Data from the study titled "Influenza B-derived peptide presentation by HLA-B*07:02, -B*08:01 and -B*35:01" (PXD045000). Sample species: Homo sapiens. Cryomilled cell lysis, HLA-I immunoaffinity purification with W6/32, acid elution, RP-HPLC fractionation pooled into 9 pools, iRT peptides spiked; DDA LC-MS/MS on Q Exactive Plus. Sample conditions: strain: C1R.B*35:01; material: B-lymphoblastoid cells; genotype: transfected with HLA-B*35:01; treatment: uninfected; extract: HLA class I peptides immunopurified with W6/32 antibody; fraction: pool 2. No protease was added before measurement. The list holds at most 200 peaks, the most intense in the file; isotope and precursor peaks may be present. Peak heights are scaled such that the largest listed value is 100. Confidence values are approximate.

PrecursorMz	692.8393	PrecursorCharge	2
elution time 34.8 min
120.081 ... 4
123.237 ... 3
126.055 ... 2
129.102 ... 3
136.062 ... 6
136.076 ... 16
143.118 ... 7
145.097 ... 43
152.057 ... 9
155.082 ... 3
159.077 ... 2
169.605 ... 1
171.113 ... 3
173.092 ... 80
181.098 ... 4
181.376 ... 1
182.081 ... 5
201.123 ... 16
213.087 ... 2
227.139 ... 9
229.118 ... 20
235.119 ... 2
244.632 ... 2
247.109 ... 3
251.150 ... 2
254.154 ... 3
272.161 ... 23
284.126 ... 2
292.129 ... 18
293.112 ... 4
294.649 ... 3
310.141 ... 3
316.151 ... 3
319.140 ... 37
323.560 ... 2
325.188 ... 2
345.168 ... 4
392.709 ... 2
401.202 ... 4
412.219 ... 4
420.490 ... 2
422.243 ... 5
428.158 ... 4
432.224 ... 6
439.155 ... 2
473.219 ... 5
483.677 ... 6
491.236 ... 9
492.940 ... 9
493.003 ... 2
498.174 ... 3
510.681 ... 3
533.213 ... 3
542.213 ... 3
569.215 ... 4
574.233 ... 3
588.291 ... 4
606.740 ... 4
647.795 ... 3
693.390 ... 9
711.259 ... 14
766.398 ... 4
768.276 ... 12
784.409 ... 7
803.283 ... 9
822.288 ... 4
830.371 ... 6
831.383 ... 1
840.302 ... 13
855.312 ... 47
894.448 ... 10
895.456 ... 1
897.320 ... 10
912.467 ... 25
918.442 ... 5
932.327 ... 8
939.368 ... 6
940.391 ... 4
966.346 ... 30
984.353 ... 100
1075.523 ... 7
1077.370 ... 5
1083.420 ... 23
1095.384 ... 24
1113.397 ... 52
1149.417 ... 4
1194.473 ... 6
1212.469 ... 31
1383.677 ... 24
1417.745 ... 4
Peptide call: HPQQPPVQYQY 90%
PTMs: none
Chemical formula: C64H89N17O18
Share of listed intensity explained: 12%
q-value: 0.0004
Protein: Ribonuclease 3 (DROSHA, Q9NRR4)
Location: 43-53
Residues whose order the peaks leave open: H1-P2, P6-V7
Fragment matches: 136.08 = Imm-Y | 182.08 = y(1) | 235.12 = b(2) | 292.13 = y(2)-H2O | 293.11 = y(2)-NH3 | 294.65 = b(5)^2 | 310.14 = y(2) | 345.17 = b(3)-H2O | 392.71 = b(7)^2 | 491.24 = b(4) | 588.29 = b(5) | 766.40 = b(7)-H2O | 784.41 = b(7) | 912.47 = b(8) | 1075.52 = b(9)